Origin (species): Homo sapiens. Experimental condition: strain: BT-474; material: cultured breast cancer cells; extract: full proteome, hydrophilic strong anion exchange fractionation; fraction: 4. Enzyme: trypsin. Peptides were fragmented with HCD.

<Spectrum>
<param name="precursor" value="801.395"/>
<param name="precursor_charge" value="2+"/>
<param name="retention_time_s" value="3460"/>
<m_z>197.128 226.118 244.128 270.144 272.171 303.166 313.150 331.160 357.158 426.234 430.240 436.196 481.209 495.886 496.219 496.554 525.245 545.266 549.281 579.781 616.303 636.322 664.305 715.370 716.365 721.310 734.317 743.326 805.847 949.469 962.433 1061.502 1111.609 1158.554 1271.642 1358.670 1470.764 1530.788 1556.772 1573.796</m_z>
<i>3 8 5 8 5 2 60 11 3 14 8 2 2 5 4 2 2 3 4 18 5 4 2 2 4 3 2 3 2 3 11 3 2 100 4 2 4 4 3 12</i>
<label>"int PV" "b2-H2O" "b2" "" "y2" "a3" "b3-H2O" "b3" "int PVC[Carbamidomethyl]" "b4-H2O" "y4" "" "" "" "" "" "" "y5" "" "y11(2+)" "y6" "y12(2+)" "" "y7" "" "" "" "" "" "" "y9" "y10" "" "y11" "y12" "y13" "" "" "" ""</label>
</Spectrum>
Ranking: {"[Carbamyl]-SLSLPVC[Carbamidomethyl]SVADSAPR": 0.90}
Modified residues: carbamylation on the N-terminus and carbamidomethylation on C7
Chemical formula: C66H112N20O24S
Theoretical neutral mass: 1600.7879 Da
Bond coverage: 10 of 14